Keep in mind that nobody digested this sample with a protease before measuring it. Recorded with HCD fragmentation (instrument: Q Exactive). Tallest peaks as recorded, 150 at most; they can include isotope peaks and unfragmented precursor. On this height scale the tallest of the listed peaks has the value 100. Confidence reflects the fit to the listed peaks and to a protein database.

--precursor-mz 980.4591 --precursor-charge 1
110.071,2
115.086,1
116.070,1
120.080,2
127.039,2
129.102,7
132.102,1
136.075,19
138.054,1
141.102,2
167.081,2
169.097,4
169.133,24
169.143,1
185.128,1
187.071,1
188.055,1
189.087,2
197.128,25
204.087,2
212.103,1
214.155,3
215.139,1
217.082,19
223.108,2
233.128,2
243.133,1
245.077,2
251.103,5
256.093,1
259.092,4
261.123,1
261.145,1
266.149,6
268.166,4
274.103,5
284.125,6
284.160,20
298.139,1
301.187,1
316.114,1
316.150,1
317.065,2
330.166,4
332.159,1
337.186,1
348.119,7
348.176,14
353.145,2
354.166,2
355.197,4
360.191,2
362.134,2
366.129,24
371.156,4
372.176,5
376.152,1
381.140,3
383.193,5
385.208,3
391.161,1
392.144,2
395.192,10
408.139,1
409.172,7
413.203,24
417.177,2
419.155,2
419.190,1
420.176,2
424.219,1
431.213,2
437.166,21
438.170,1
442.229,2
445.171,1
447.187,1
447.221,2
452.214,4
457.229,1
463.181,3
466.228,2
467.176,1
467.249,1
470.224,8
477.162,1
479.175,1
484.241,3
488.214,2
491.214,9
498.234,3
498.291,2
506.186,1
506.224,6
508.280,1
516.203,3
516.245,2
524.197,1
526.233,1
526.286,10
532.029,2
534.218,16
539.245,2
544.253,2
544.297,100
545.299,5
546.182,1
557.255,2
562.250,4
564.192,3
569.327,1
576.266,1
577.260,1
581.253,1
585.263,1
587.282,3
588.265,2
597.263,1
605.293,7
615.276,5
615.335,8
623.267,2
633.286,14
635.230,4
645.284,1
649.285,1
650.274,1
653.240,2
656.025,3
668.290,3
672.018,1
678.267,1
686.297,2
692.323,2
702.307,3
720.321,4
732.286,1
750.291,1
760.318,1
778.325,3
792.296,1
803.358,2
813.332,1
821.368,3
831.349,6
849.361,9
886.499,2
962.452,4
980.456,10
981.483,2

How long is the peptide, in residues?
Length: 9 residues.

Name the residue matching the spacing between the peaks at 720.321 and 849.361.
That is a gap of 129.040, so it matches glutamate (E) (residue mass 129.043).

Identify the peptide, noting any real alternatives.
YSDAPVSEL, probability 99%

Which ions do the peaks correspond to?
132.10 [y1] | 136.08 [Y immonium] | 141.10 [internal-AP-CO] | 169.10 [internal-AP] | 169.13 [internal-PV-CO] | 187.07 [internal-DA] | 189.09 [internal-SE-CO] | 197.13 [internal-PV] | 217.08 [internal-SE] | 223.11 [a2] | 243.13 [y2-H2O] | 251.10 [b2] | 256.09 [internal-SDA-H2O] | 261.15 [y2] | 266.15 [internal-PVS-H2O] | 268.17 [internal-APV] | 274.10 [internal-SDA] | 284.13 [internal-DAP] | 284.16 [internal-PVS] | 298.14 [internal-VSE-H2O] | 316.15 [internal-VSE] | 330.17 [y3-H2O] | 348.18 [y3] | 355.20 [internal-APVS] | 366.13 [b3] | 371.16 [internal-SDAP] | 383.19 [internal-DAPV] | 409.17 [a4] | 413.20 [internal-PVSE] | 419.16 [b4-H2O] | 437.17 [b4] | 438.17 [b4 M+1] | 506.22 [a5] | 516.20 [b5-H2O] | 526.29 [y5-H2O] | 534.22 [b5] | 544.30 [y5] | 545.30 [y5 M+1] | 605.29 [a6] | 615.28 [b6-H2O] | 615.34 [y6] | 633.29 [b6] | 692.32 [a7] | 702.31 [b7-H2O] | 720.32 [b7] | 821.37 [a8] | 831.35 [b8-H2O] | 849.36 [b8] | 962.45 [prec-H2O] | 980.46 [prec]